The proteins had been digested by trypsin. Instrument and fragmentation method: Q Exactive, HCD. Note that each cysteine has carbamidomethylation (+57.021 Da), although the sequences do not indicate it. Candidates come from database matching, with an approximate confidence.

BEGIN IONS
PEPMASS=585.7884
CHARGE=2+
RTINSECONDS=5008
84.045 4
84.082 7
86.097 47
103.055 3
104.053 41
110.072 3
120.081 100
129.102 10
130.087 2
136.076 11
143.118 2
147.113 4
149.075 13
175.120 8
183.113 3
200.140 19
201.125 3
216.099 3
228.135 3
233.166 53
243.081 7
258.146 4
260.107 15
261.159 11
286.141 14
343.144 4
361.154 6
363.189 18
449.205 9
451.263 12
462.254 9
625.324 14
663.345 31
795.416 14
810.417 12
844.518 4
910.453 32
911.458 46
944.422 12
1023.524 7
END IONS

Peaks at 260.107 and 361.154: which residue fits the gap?
Observed 101.047, residue mass 101.048, matched to threonine (T).

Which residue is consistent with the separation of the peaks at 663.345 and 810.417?
They sit 147.072 apart, and that matches phenylalanine (F) (residue mass 147.068).

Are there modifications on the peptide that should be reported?
Negative.

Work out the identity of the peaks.
| m/z | ion |
|---|---|
| 175.120 | y1 |
| 451.263 | y3 |
| 663.345 | y5 |
| 810.417 | y6 |
| 911.458 | y7 |
| 260.107 | b2 |
| 361.154 | b3 |
| 243.081 | b2-NH3 |
| 343.144 | b3-H2O |
| 84.045 | Imm-Q-NH3 |
| 86.097 | Imm-L/I |
| 104.053 | Imm-M |
| 120.081 | Imm-F |
| 136.076 | Imm-Y |

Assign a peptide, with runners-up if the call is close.
MQTFPDLYR (0.99)

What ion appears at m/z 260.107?
You are looking at b2 at m/z 260.107, which corresponds to the first 2 residues (MQ), charge 1+.

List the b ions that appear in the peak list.
b2 and b3.

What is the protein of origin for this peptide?
Mitochondrial ornithine transporter 1 (Slc25a15, Q9WVD5), residues 37 to 45.